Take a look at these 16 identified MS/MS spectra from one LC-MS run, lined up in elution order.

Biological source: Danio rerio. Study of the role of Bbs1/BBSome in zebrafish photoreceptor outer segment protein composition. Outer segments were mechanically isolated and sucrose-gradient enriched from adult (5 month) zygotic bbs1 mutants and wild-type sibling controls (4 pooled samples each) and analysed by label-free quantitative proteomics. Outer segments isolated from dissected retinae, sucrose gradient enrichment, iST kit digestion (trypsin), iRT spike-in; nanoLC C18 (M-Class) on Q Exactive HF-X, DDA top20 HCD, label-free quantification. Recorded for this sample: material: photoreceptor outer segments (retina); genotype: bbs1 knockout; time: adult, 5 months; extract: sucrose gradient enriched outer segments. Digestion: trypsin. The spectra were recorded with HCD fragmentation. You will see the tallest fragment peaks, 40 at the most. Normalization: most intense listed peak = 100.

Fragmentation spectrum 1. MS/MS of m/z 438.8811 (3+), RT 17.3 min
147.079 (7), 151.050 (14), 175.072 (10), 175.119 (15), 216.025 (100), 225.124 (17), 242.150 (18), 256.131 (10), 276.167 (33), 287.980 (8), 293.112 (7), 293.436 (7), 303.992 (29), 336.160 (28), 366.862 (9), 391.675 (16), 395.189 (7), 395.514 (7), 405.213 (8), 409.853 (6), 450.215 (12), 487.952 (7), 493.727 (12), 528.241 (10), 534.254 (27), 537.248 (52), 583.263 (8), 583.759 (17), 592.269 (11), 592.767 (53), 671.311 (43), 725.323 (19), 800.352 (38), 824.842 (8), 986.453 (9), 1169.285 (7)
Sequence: LQSSVEHEETR (99%)
Elemental formula: C53H87N17O22
Assignments:
175.072: internal-SS
175.119: y(1)
225.124: b(2)-NH3
242.150: b(2)
276.167: y(2)
336.160: y(5)²⁺
391.675: y(6)-H2O²⁺
405.213: y(3)
450.215: y(7)²⁺
493.727: y(8)²⁺
528.241: y(9)-H2O²⁺
534.254: y(4)
537.248: y(9)²⁺
592.269: y(10)-H2O²⁺
592.767: y(10)-NH3²⁺
671.311: y(5)
800.352: y(6)
986.453: y(8)

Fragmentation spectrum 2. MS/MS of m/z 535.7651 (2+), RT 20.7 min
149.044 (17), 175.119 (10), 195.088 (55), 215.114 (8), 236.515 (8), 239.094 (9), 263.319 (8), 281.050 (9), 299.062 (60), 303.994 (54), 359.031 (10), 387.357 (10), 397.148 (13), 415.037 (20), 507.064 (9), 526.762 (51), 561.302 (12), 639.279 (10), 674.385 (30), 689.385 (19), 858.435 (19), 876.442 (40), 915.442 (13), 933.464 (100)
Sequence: HGSDIETVGR (99%)
Elemental formula: C43H71N15O17
Assignments:
175.119: y(1)
195.088: b(2)
215.114: y(2)-NH3
397.148: b(4)
526.762: prec-H2O²⁺
561.302: y(5)
639.279: b(6)
674.385: y(6)
858.435: y(8)-H2O
876.442: y(8)
933.464: y(9)

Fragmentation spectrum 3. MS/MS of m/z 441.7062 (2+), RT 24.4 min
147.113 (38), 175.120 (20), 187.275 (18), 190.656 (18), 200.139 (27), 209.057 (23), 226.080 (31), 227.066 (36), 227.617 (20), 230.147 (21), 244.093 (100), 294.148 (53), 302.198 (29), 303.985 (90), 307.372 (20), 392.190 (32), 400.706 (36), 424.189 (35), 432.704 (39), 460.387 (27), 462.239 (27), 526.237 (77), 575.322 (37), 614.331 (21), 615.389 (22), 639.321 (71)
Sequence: DQLTMM(+15.99)K (85%); or DQLTM(+15.99)MK (10%)
The site of the modification is ambiguous.
Elemental formula: C35H63N9O13S2
Assignments (first sequence):
147.113: y(1)
226.080: b(2)-H2O
227.066: b(2)-NH3
244.093: b(2)
294.148: y(2)
432.704: prec-H2O²⁺
462.239: y(4)-CH4SO
526.237: y(4)
575.322: y(5)-CH4SO
639.321: y(5)

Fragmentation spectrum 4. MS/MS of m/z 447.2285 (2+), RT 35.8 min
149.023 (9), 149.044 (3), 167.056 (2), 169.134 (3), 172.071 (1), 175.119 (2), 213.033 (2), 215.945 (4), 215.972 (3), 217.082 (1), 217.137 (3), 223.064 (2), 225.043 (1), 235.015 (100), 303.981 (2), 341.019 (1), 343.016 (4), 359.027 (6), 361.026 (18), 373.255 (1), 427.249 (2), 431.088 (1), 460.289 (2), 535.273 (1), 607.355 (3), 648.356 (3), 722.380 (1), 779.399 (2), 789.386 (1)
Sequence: NGDFSVVR (90%)
Elemental formula: C38H60N12O13
Assignments:
172.071: b(2)
175.119: y(1)
373.255: y(3)
460.289: y(4)
607.355: y(5)
722.380: y(6)
779.399: y(7)

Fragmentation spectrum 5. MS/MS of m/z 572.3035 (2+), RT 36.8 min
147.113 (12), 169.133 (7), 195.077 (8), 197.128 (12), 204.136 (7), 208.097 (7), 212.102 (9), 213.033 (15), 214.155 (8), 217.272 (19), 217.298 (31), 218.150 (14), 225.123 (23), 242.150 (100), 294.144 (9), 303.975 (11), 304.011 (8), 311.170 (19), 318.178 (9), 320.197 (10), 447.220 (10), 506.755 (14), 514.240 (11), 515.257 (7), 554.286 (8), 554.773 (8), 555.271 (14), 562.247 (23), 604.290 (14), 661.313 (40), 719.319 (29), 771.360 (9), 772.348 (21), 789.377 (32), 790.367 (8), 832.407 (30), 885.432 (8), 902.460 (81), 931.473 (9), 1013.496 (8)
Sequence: LQIQVDENGK (99%)
Elemental formula: C48H82N14O18
Assignments:
147.113: y(1)
204.136: y(2)
214.155: a(2)
225.123: b(2)-NH3
242.150: b(2)
318.178: y(3)
447.220: y(4)
506.755: y(9)-H2O²⁺
562.247: y(5)
661.313: y(6)
771.360: y(7)-H2O
772.348: y(7)-NH3
789.377: y(7)
885.432: y(8)-NH3
902.460: y(8)
1013.496: y(9)-NH3

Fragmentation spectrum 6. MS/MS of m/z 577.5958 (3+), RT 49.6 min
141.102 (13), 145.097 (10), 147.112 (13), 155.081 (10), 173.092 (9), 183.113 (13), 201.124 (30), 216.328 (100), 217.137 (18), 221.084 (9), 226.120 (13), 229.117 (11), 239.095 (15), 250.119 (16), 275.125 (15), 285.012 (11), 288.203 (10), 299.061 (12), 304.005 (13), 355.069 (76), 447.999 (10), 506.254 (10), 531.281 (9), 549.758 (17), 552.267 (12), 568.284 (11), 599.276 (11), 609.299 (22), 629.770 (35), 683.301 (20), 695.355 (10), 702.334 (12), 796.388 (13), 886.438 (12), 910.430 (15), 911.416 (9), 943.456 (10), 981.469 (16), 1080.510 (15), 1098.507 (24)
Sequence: EVMIC(+57.02)PDSSLEDAHK (90%)
Elemental formula: C71H115N19O27S2
Assignments:
147.112: y(1)
201.124: a(2)
229.117: b(2)
549.758: y(10)²⁺
599.276: y(5)
629.770: y(11)²⁺
1098.507: y(10)
Probable co-eluting peptide: ATANIMFEEK/2 at m/z 577.28, with b(2) 173.092, y(4) 552.267, y(5) 683.301, y(6) 796.388, y(7) 910.430, y(8) 981.469

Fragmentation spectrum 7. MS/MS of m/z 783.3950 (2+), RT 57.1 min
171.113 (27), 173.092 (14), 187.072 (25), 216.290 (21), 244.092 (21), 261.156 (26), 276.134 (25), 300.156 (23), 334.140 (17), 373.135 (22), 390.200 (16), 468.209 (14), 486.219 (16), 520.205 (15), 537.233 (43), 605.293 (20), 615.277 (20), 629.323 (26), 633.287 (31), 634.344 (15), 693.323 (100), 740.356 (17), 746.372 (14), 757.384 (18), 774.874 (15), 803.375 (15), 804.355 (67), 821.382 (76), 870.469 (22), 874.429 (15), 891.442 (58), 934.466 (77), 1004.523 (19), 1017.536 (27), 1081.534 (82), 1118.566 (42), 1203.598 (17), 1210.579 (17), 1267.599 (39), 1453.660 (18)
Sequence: TAFQNIEQSELGTK (90%)
Elemental formula: C67H108N18O25
Assignments:
173.092: b(2)
634.344: y(6)
774.874: prec-NH3²⁺
874.429: y(8)-NH3
891.442: y(8)
1004.523: y(9)
1118.566: y(10)
Probable co-eluting peptide: IGEGEFIQGVM(+15.99)ENK/2 at m/z 783.88, with b(2) 171.113, y(2) 261.156, b(3) 300.156, y(3) 390.200, b(5) 486.219, y(4) 537.233, b(6) 633.287, y(6) 693.323, b(7) 746.372, y(7) 821.382, y(8) 934.466, y(9) 1081.534, y(10) 1210.579, y(11) 1267.599, y(13) 1453.660

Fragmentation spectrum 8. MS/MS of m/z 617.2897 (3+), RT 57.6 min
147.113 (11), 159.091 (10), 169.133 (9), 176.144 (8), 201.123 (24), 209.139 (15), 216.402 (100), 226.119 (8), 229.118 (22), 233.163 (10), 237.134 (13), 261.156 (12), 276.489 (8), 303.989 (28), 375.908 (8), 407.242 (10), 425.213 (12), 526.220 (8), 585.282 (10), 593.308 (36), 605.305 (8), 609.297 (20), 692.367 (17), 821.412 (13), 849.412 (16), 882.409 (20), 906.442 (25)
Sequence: HVVAGEVEM(+15.99)SWNSFNK (99%)
Elemental formula: C81H120N22O26S
Assignments:
147.113: y(1)
159.091: imm W
209.139: a(2)
237.134: b(2)
261.156: y(2)
407.242: b(4)
593.308: b(6)
609.297: y(5)
692.367: b(7)
821.412: b(8)
882.409: y(7)

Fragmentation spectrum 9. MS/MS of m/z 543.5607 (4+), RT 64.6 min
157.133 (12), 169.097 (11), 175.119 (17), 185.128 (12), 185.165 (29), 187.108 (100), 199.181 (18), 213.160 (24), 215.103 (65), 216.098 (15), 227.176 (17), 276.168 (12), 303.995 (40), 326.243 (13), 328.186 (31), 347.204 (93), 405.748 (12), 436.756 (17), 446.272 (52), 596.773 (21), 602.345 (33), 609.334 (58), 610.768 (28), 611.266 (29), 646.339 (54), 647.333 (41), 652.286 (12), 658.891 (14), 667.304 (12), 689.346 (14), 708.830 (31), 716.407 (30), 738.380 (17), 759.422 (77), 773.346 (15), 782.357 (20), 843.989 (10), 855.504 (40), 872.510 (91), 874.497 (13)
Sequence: VASQVAALDLGYKPGVDAIRK (90%)
Elemental formula: C97H163N27O29
Assignments:
602.345: y(11)²⁺
609.334: b(7)-H2O
658.891: y(12)²⁺
716.407: y(13)²⁺
843.989: y(16)²⁺
855.504: y(8)

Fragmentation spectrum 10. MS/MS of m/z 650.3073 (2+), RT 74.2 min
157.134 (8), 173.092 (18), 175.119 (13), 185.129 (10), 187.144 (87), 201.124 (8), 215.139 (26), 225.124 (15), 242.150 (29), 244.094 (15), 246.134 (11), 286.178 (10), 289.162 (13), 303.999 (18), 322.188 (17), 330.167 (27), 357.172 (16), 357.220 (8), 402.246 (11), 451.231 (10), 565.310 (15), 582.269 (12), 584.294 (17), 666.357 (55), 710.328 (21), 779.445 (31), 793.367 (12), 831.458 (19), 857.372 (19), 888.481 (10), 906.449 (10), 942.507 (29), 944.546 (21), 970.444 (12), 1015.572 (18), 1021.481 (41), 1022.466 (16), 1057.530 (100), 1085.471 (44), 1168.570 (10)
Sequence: TLDLM(+15.99)QMEFR (99%)
Elemental formula: C55H90N14O18S2
Assignments:
175.119: y(1)
187.144: a(2)
215.139: b(2)
322.188: y(2)
330.167: b(3)
451.231: y(3)
582.269: y(4)
710.328: y(5)
793.367: y(6)-CH4SO
857.372: y(6)
906.449: y(7)-CH4SO
970.444: y(7)
1021.481: y(8)-CH4SO
1085.471: y(8)

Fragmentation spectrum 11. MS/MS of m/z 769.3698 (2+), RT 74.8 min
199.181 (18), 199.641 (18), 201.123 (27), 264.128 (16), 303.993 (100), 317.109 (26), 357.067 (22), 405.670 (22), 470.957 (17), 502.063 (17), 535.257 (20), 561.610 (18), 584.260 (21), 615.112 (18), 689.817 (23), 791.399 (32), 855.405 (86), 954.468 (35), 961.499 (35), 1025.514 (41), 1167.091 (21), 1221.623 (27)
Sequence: SNDPVAVAFSDM(+15.99)LR (90%)
Elemental formula: C65H104N18O23S
Assignments:
317.109: b(3)
584.260: b(6)
791.399: y(7)-CH4SO
855.405: y(7)
954.468: y(8)
1025.514: y(9)
1221.623: y(11)

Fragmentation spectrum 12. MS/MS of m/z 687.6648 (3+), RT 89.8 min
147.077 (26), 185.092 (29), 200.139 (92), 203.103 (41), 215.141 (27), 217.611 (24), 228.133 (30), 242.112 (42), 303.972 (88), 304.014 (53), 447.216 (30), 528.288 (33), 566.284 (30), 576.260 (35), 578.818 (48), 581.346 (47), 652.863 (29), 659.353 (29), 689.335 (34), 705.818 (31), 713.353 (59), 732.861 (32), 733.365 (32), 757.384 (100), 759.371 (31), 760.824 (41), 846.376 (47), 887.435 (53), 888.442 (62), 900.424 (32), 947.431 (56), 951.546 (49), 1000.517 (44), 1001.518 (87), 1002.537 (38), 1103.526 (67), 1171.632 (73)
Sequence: NIADLMTQAGVEEIEGENK (90%)
Elemental formula: C85H141N23O34S
Assignments:
200.139: a(2)
228.133: b(2)
447.216: y(4)
576.260: y(5)
689.335: y(6)
759.371: b(7)
887.435: b(8)
947.431: y(8)
1103.526: y(10)

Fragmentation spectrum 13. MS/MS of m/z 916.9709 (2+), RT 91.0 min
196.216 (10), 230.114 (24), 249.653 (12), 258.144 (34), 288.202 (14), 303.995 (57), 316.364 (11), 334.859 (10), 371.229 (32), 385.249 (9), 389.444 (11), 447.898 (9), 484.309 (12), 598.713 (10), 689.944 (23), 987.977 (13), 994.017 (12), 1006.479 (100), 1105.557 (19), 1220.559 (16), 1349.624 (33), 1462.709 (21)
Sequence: SAVLIEDVPFTEEDIR (90%)
Elemental formula: C81H129N19O29
Assignments:
258.144: b(3)
288.202: y(2)
371.229: b(4)
484.309: b(5)
1006.479: y(8)
1105.557: y(9)
1220.559: y(10)
1349.624: y(11)
1462.709: y(12)

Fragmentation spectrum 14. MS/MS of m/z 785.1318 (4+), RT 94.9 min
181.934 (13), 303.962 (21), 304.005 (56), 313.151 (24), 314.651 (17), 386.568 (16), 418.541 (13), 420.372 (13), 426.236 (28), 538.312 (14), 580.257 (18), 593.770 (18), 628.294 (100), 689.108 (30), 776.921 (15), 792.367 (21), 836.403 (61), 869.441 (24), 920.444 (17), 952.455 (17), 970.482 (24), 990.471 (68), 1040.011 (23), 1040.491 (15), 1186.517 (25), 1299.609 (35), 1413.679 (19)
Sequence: AGEQGHPFTFNIPTNLPC(+57.02)SVTLQPGPDDK (90%)
Elemental formula: C138H209N37O45S
Assignments:
313.151: internal-PTN
314.651: y(6)²⁺
426.236: internal-NIPT
580.257: b(6)
593.770: b(11)²⁺
628.294: y(6)
869.441: y(8)
952.455: y(9)-H2O
970.482: y(9)
1186.517: b(11)
1299.609: b(12)
1413.679: y(13)

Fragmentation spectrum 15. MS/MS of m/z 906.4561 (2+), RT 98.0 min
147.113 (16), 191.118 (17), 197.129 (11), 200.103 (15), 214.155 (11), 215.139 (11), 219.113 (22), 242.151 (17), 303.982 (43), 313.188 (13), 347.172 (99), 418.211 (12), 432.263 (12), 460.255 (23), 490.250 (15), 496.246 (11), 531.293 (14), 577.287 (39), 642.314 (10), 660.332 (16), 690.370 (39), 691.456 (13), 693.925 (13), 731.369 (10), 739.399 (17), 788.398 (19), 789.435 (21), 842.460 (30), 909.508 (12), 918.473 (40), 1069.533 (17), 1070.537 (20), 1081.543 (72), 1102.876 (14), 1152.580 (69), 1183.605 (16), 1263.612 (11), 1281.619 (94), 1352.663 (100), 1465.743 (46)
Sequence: FAQLAEAYEVLSDEVK (99%)
Elemental formula: C82H126N18O28
Assignments:
147.113: y(1)
191.118: a(2)
200.103: internal-AQ
214.155: internal-QL-CO
219.113: b(2)
242.151: internal-QL
313.188: internal-AQL
347.172: b(3)
432.263: a(4)
460.255: b(4)
490.250: y(4)
531.293: b(5)
577.287: y(5)
660.332: b(6)
690.370: y(6)
731.369: b(7)
788.398: y(14)-H2O²⁺
789.435: y(7)
918.473: y(8)
1081.543: y(9)
1152.580: y(10)
1263.612: y(11)-H2O
1281.619: y(11)
1352.663: y(12)
1465.743: y(13)

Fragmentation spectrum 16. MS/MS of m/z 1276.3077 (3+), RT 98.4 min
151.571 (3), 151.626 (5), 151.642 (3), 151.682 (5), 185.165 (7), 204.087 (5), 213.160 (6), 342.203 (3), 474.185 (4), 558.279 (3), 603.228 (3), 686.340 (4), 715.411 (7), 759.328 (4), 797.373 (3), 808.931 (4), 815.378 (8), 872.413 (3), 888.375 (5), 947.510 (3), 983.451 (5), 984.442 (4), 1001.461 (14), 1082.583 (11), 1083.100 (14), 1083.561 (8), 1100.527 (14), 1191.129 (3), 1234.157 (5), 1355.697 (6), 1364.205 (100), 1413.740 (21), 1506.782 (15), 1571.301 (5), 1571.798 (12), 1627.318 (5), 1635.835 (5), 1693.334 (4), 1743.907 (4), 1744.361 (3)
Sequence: LVETDQEWVPYSTDASLYIRPTFIGTEPSLGVSR (90%)
Elemental formula: C173H264N42O56
Assignments:
185.165: a(2)
213.160: b(2)
342.203: b(3)
474.185: internal-ETDQ
558.279: b(5)
686.340: b(6)
715.411: y(7)
797.373: b(7)-H2O
815.378: b(7)
983.451: b(8)-H2O
984.442: b(8)-NH3
1001.461: b(8)
1100.527: b(9)
1234.157: y(23)²⁺
1355.697: y(25)-NH3²⁺
1364.205: y(25)²⁺
1413.740: y(26)²⁺
1506.782: y(27)²⁺
1571.301: y(28)²⁺
1571.798: y(28)²⁺ M+1